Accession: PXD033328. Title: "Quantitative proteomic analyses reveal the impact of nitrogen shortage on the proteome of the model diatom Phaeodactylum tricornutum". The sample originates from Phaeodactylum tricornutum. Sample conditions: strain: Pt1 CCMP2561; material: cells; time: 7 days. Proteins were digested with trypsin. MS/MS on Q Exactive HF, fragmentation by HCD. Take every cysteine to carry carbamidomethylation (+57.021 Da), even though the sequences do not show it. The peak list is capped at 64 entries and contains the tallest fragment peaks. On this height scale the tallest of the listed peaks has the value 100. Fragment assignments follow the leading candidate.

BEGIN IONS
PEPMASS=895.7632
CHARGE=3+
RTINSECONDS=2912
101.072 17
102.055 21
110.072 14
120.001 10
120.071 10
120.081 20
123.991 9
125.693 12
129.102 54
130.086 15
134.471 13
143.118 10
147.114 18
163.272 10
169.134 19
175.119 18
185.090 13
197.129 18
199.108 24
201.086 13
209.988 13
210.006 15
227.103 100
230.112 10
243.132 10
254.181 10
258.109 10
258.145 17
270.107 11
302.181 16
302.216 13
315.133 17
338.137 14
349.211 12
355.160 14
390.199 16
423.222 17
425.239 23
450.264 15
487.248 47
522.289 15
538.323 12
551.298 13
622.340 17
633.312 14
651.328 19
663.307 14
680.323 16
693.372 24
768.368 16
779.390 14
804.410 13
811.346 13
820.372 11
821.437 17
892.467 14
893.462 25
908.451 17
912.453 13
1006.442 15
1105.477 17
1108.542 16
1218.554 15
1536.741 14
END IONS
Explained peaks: 101.072 a_1, 102.055 Imm-E, 129.102 y_1-H2O, 130.086 y_1-NH3, 147.114 y_1, 230.112 a_2, 258.109 b_2, 338.137 b_3-NH3, 349.211 y_3, 355.160 b_3, 423.222 int PEPV, 425.239 int EPVV, 450.264 y_4, 522.289 int PEPVV, 538.323 int PVVEI, 551.298 y_5, 622.340 y_6, 663.307 b_6-NH3, 680.323 b_6, 693.372 y_7, 768.368 y_15²⁺, 779.390 b_7, 804.410 y_8-NH3, 821.437 y_8, 892.467 y_9, 908.451 b_8, 1108.542 y_11
Assignment: QEPEPVVEIEPESNSEAQAATTTTK, probability 0.99
Mods: none | Molecular formula: C112H181N29O47 | Mass error: +0.5 ppm | Matched intensity: 41% | Bond coverage: 15 of 24 | Protein: SAP domain-containing protein (PHATRDRAFT_43037, B7FQE7) | Position in protein: 927-951 | Species: Phaeodactylum tricornutum | Measured neutral mass: 2684.268 Da